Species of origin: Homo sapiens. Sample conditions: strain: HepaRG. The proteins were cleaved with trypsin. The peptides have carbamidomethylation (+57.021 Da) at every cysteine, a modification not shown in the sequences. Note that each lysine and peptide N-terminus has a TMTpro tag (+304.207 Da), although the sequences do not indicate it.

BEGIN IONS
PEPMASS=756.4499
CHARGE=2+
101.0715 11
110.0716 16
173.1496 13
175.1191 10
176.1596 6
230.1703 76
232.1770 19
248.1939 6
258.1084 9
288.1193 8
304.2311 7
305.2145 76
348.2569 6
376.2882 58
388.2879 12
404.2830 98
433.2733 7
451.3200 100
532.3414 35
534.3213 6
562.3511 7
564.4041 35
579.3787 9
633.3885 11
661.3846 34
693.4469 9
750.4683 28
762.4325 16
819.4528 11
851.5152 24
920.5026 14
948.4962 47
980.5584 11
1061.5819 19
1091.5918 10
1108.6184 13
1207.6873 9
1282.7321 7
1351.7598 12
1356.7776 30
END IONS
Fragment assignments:
| m/z | ion |
|---|---|
| 451.32 | y1 +K |
| 564.40 | y2 +I |
| 693.45 | y3 +E |
| 750.47 | y4 +G |
| 851.52 | y5 +T |
| 980.56 | y6 +E |
| 1108.62 | y7 +Q |
| 404.28 | b1 +V |
| 532.34 | b2 +Q |
| 661.38 | b3 +E |
| 762.43 | b4 +T |
| 819.45 | b5 +G |
| 948.50 | b6 +E |
| 1061.58 | b7 +I |
| 1091.59 | y7-17 |
| 376.29 | a1 |
| 633.39 | a3 |
| 920.50 | a6 |
| 258.11 | int(QE) |
| 288.12 | int(ETG) |
| 101.07 | imm. Q |
| 305.21 | whole tag |
Suggested sequence: VQETGEIK, 99%
PTMs: only the fixed ones; Intensity explained: 72%; Cleavages seen: 7 of 7; Source protein: Intermembrane lipid transfer protein VPS13C (VPS13C, Q709C8); Protein's organism: Homo sapiens